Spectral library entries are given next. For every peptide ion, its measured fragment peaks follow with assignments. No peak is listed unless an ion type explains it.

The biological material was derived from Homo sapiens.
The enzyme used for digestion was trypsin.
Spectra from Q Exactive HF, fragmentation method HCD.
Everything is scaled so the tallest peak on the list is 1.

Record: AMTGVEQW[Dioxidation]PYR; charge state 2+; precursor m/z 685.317
mz[136.076] = 0.25 imm Y;
mz[157.098] = 0.09 int GV;
mz[158.093] = 0.11 y1-NH3;
mz[159.077] = 0.23 int TG;
mz[175.090] = 0.74 a2;
mz[175.119] = 1.00 y1;
mz[201.124] = 0.12 int VE-CO;
mz[203.085] = 0.44 b2;
mz[229.119] = 0.22 int VE;
mz[233.096] = 0.08 int MT;
mz[240.134] = 0.09 int TGV-H2O;
mz[258.145] = 0.21 int TGV;
mz[338.182] = 0.10 y2;
mz[343.144] = 0.15 b4-H2O;
mz[418.209] = 0.18 y3-NH3;
mz[435.236] = 0.70 y3;
mz[636.279] = 0.54 y4-NH3;
mz[653.306] = 0.19 y4;
mz[764.340] = 0.09 y5-NH3;
mz[781.363] = 0.40 y5;
mz[910.406] = 0.86 y6;
mz[1009.477] = 0.19 y7;
mz[1066.498] = 0.43 y8;
mz[1167.545] = 0.41 y9
Conf.: 90%

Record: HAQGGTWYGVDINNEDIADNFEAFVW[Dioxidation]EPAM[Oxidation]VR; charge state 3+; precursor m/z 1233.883
mz[175.119] = 0.19 y1;
mz[209.103] = 0.16 b2;
mz[219.114] = 0.07 int AF;
mz[229.093] = 0.06 int NN;
mz[230.078] = 0.07 int DN;
mz[244.093] = 0.08 int NE;
mz[262.119] = 0.10 int NF;
mz[274.188] = 0.16 y2;
mz[301.115] = 0.08 int ADN;
mz[319.152] = 0.15 b3-H2O;
mz[337.163] = 0.08 b3;
mz[348.156] = 0.10 int FEA;
mz[358.136] = 0.06 int NNE;
mz[359.119] = 0.13 int NED;
mz[421.223] = 0.08 y3;
mz[473.164] = 0.17 int NNED;
mz[525.315] = 0.31 y5-CH4SO;
mz[534.241] = 0.10 b6-H2O;
mz[552.252] = 0.08 b6;
mz[589.314] = 1.00 y5;
mz[718.357] = 0.26 y6;
mz[738.331] = 0.22 b7;
mz[872.428] = 0.21 y7-CH4SO;
mz[901.397] = 0.32 b8;
mz[919.400] = 0.10 y7-NH3;
mz[936.427] = 0.64 y7;
mz[958.416] = 0.09 b9;
mz[971.494] = 0.16 y8-CH4SO;
mz[1029.495] = 0.06 a10;
mz[1035.496] = 0.33 y8;
mz[1057.486] = 0.41 b10;
mz[1118.561] = 0.12 y9-CH4SO;
mz[1172.512] = 0.28 b11;
mz[1182.561] = 0.23 y9;
mz[1189.595] = 0.11 y10-CH4SO;
mz[1253.599] = 0.23 y10;
mz[1285.601] = 0.23 b12;
mz[1318.651] = 0.09 y11-CH4SO;
mz[1382.642] = 0.12 y11;
mz[1383.638] = 0.16 y11 isotope;
mz[1399.635] = 0.10 b13;
mz[1644.744] = 0.07 y28-H2O²⁺;
mz[1757.758] = 0.06 b16;
mz[1870.852] = 0.05 b17;
mz[1871.849] = 0.07 b17 isotope;
mz[1941.862] = 0.08 b18
Conf.: 90%